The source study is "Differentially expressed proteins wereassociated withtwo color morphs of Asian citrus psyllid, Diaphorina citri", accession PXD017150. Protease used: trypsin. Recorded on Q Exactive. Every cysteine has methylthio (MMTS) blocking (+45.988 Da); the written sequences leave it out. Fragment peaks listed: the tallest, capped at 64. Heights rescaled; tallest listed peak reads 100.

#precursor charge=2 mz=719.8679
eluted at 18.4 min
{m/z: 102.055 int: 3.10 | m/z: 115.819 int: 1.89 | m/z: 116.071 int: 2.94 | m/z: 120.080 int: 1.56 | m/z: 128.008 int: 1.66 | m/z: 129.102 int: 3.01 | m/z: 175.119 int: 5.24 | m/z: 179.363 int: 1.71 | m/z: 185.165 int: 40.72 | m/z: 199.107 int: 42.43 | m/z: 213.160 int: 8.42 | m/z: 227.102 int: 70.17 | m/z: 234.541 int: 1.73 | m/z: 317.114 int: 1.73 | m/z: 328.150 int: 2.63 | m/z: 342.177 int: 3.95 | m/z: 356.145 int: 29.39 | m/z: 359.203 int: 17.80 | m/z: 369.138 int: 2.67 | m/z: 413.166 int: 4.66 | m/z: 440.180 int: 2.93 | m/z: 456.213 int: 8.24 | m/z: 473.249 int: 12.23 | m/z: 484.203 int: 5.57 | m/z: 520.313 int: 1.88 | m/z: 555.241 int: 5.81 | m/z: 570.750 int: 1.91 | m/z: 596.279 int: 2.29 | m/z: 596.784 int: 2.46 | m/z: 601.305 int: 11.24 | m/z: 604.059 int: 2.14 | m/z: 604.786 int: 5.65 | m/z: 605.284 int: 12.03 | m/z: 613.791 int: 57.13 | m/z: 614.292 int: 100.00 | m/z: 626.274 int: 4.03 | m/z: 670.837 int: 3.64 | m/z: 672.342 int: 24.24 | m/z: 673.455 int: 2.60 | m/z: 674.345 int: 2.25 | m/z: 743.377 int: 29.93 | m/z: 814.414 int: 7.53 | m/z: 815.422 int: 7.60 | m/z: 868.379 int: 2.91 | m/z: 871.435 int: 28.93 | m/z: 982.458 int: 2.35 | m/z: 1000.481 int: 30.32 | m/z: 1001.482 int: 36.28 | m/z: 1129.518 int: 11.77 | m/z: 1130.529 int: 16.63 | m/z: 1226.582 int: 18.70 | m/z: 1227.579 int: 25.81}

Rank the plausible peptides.
VIPEEGAAAQNPSR (99%)

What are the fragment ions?
y1 175.119; y3 359.203; y4 473.249; y5 601.305; y6 672.342; y7 743.377; y8 814.414; y9 871.435; y10 1000.481; y11 1129.518; y12 1226.582; y12^2+ 613.791; b2 213.160; y3-17 342.177; y4-17 456.213; y10-18 982.458; y12-18^2+ 604.786; y12-17^2+ 605.284; a2 185.165; int(PE-28) 199.107; int(PE) 227.102; int(PEE) 356.145; int(PEEG) 413.166; int(PEEGA) 484.203; int(PEEGAA) 555.241; imm E 102.055; y8 iso1 815.422; y10 iso1 1001.482; y12 iso1 1227.579

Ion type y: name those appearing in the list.
y1, y3, y4, y5, y6, y7, y8, y9, y10, y11 and y12.

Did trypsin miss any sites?
No site was missed.

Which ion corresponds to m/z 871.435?
Peak at m/z 871.435, assigned y9: the last 9 residues (GAAAQNPSR), charge 1+.